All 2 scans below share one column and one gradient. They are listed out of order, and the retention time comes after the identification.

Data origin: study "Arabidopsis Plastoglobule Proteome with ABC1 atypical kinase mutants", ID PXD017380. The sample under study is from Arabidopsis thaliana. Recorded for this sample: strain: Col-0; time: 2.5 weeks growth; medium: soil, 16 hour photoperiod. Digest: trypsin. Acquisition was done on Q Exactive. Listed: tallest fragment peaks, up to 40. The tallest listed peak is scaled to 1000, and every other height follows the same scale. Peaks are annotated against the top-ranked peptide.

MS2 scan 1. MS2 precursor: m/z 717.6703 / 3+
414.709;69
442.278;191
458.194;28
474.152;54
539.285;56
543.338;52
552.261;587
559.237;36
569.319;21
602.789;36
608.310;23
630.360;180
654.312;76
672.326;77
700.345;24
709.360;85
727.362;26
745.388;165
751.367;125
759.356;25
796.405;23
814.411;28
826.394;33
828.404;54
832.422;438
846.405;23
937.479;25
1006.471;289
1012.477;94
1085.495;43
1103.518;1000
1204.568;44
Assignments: 442.278 y4; 458.194 b5; 552.261 y10²⁺; 559.237 b6; 602.789 y11²⁺; 630.360 y6; 654.312 b7-H2O; 672.326 b7; 745.388 y7; 759.356 b8; 814.411 y8-H2O; 832.422 y8; 1006.471 y9; 1085.495 y10-H2O; 1103.518 y10; 1204.568 y11
Interpretation: SDPSATLSSTTPC[Propionamide]SDSTPLGR (good)
RT (min): 30.8

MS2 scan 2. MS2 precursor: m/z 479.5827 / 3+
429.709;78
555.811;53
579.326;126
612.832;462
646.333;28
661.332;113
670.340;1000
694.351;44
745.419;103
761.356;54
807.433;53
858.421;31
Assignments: 429.709 b7²⁺; 555.811 y9²⁺; 579.326 y5; 612.832 y10²⁺; 661.332 y11-H2O²⁺; 670.340 y11²⁺; 694.351 y6; 807.433 y7; 858.421 b7
Interpretation: PDNFRLDFAVSR (firm)
RT (min): 33.8